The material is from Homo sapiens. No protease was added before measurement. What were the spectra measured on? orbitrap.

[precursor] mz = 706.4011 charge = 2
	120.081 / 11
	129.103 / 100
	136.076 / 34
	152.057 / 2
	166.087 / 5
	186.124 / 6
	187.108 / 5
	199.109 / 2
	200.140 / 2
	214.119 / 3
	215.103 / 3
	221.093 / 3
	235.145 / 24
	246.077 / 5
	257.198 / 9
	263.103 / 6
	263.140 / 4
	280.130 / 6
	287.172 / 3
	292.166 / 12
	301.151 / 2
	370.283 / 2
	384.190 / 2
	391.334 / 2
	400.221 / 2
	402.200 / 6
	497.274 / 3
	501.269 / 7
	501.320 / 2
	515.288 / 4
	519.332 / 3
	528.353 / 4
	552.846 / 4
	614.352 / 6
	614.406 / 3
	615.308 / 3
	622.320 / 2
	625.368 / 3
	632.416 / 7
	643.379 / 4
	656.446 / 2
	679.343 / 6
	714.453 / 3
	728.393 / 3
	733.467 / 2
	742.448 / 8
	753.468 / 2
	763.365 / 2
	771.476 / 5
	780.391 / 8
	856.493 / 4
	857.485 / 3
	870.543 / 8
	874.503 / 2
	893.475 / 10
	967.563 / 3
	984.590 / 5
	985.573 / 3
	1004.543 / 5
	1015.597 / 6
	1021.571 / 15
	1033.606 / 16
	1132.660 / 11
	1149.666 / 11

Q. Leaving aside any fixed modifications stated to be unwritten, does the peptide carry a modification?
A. Modifications to report: none.

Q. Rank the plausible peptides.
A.
1. VYKKLTGKDVNF	99%

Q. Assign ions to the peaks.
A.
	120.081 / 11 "F immonium"
	129.103 / 100 "unassigned"
	136.076 / 34 "Y immonium"
	152.057 / 2 "unassigned"
	166.087 / 5 "y1"
	186.124 / 6 "internal GK"
	187.108 / 5 "internal DV-28"
	199.109 / 2 "unassigned"
	200.140 / 2 "unassigned"
	214.119 / 3 "internal VN"
	215.103 / 3 "internal DV"
	221.093 / 3 "unassigned"
	235.145 / 24 "a2"
	246.077 / 5 "unassigned"
	257.198 / 9 "internal KK"
	263.103 / 6 "y2-17"
	263.140 / 4 "b2"
	280.130 / 6 "y2"
	287.172 / 3 "internal TGK"
	292.166 / 12 "internal YK"
	301.151 / 2 "internal GKD"
	370.283 / 2 "internal KKL"
	384.190 / 2 "unassigned"
	391.334 / 2 "unassigned"
	400.221 / 2 "internal GKDV"
	402.200 / 6 "internal TGKD"
	497.274 / 3 "unassigned"
	501.269 / 7 "unassigned"
	501.320 / 2 "b4-18"
	515.288 / 4 "unassigned"
	519.332 / 3 "b4"
	528.353 / 4 "unassigned"
	552.846 / 4 "unassigned"
	614.352 / 6 "unassigned"
	614.406 / 3 "b5-18"
	615.308 / 3 "unassigned"
	622.320 / 2 "y5"
	625.368 / 3 "unassigned"
	632.416 / 7 "b5"
	643.379 / 4 "unassigned"
	656.446 / 2 "unassigned"
	679.343 / 6 "y6"
	714.453 / 3 "unassigned"
	728.393 / 3 "unassigned"
	733.467 / 2 "b6"
	742.448 / 8 "unassigned"
	753.468 / 2 "unassigned"
	763.365 / 2 "y7-17"
	771.476 / 5 "unassigned"
	780.391 / 8 "y7"
	856.493 / 4 "unassigned"
	857.485 / 3 "unassigned"
	870.543 / 8 "unassigned"
	874.503 / 2 "unassigned"
	893.475 / 10 "y8"
	967.563 / 3 "unassigned"
	984.590 / 5 "unassigned"
	985.573 / 3 "unassigned"
	1004.543 / 5 "y9-17"
	1015.597 / 6 "b9-18"
	1021.571 / 15 "y9"
	1033.606 / 16 "b9"
	1132.660 / 11 "unassigned"
	1149.666 / 11 "y10"

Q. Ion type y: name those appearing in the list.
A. y1, y2, y5, y6, y7, y8, y9 and y10.

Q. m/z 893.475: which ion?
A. m/z 893.475 is labelled y8, which refers to the last 8 residues (LTGKDVNF), charge 1+.

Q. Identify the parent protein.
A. Small ribosomal subunit protein eS7 (RPS7, P62081), residues 176 to 187.